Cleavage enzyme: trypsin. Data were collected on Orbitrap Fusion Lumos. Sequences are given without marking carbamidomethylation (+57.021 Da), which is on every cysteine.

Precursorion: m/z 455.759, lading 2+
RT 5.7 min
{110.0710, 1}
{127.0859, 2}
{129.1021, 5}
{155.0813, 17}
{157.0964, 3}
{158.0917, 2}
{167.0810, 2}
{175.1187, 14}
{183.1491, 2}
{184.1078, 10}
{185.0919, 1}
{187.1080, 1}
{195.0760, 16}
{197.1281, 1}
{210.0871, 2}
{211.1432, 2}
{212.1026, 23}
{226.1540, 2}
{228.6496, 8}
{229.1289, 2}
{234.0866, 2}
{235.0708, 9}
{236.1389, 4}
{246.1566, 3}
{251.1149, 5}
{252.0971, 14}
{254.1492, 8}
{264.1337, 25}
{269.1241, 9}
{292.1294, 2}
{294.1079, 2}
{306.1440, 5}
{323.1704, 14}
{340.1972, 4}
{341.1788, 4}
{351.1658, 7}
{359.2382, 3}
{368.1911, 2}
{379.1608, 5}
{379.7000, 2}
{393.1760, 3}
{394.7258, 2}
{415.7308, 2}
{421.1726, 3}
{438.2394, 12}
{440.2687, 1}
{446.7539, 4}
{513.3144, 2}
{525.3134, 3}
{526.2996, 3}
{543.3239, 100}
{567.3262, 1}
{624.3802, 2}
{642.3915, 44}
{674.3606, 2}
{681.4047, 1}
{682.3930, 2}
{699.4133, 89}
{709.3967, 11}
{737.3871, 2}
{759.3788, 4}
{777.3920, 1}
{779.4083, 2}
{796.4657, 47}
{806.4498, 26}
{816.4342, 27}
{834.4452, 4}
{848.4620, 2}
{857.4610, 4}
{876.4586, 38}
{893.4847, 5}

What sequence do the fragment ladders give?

Taking the precursor at m/z 455.759 with its charge of 2+, we get a neutral mass of 909.503 Da.

From a start of water plus a proton (19.018), the y ions read from the C-terminal end:
y1 175.1187: +156.1009 = R
y2 246.1566: +71.0379 = A
y3 359.2382: +113.0816 = L/I
y5 543.3239: +184.0857 = tentatively P + S, order unknown
y6 642.3915: +99.0676 = V
y7 699.4133: +57.0218 = G
y8 796.4657: +97.0524 = P
Gap from the last y ion to MH+: 114.05 = N

b-ion series, N-terminus onward, starting at 1.007 (a proton):
b2 212.1026: +211.0953 = tentatively N + P, order unknown
b3 269.1241: +57.0215 = G
b4 368.1911: +99.0670 = V

These singly charged ions give only part of the sequence: NPGV[gap 184.0857]LAR. Leu and Ile weigh the same, so both are written L.

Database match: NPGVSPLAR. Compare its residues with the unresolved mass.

- SP: calculated 184.085, observed 184.0857
Whole peptide: calculated 909.503 Da, measured 909.503.

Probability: 0.99
Ion assignments:
int PG-CO	127.09
int GV-CO	129.10
int PG	155.08
int GV	157.10
y1-NH3	158.09
int SP-H2O	167.08
y1	175.12
int PL-CO	183.15
a2	184.11
int SP	185.09
int VS	187.11
b2-NH3	195.08
int PL	211.14
b2	212.10
y4^2	228.65
y2-NH3	229.13
y2	246.16
b3-H2O	251.11
b3-NH3	252.10
int PGV	254.15
b3	269.12
a4	340.20
int PGVS	341.18
b4-NH3	351.17
y3	359.24
b4	368.19
precursor-H2O^2	446.75
y5-H2O	525.31
y5-NH3	526.30
y5	543.32
y6-H2O	624.38
y6	642.39
y7-H2O	681.40
y7-NH3	682.39
y7	699.41
y8	796.47